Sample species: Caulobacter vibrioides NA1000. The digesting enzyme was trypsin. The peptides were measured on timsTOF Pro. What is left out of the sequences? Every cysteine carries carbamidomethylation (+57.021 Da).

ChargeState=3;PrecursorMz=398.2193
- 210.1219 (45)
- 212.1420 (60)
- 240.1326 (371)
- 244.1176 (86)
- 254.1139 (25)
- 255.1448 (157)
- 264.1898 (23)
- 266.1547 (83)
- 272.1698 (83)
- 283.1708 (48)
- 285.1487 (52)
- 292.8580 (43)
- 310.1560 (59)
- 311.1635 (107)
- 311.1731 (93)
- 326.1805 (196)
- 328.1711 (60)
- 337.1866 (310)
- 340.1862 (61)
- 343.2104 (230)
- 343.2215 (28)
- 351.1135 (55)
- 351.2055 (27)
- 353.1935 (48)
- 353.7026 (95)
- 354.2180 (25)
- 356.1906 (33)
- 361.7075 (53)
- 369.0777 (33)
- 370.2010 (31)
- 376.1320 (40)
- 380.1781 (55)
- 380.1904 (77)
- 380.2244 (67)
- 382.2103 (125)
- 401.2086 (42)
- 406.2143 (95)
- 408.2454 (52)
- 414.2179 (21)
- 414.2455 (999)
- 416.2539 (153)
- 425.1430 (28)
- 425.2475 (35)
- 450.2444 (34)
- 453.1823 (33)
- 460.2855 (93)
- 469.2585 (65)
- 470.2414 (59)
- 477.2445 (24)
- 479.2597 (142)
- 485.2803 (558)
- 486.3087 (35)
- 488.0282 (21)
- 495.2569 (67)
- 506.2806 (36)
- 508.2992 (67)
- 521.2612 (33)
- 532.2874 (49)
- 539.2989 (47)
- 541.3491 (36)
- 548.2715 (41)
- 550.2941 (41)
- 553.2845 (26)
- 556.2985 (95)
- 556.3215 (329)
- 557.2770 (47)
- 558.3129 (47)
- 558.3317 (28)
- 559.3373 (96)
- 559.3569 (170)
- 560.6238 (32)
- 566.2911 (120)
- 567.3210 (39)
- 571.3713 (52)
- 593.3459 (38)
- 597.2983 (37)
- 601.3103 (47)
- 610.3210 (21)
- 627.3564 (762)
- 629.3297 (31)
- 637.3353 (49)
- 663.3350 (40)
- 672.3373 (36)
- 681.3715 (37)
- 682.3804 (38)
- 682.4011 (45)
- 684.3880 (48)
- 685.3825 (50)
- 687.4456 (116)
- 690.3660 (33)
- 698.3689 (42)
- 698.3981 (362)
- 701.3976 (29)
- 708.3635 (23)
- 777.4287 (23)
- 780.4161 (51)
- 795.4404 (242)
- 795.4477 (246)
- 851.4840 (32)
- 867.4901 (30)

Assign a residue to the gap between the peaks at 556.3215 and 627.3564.
gap=71.0349; residue=alanine (A); residue mass=71.0371

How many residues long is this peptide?
Length: 14 residues.

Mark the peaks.
- internal APA, 240.1326
- y2-NH3, 255.1448
- y2, 272.1698
- internal APAA, 311.1731
- y3-NH3, 326.1805
- internal APAP, 337.1866
- y3, 343.2104
- b5-H2O, 380.1904
- internal PAAAA, 382.2103
- y4, 414.2455
- b6-H2O, 477.2445
- internal PAPAAA, 479.2597
- y5, 485.2803
- b6, 495.2569
- y6-NH3, 539.2989
- y6, 556.3215
- b7, 566.2911
- y7-NH3, 610.3210
- y7, 627.3564
- b8, 637.3353
- y8-NH3, 681.3715
- b9-H2O, 690.3660
- y8, 698.3981
- b9, 708.3635
- y9, 795.4477

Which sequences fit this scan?
ASAPAPAAAAAAPR
Conf.: 99%
Lower-ranked matches: none

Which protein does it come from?
Dihydrolipoyllysine-residue succinyltransferase component of 2-oxoglutarate dehydrogenase complex (sucB, A0A0H3C529), residues 154 to 167.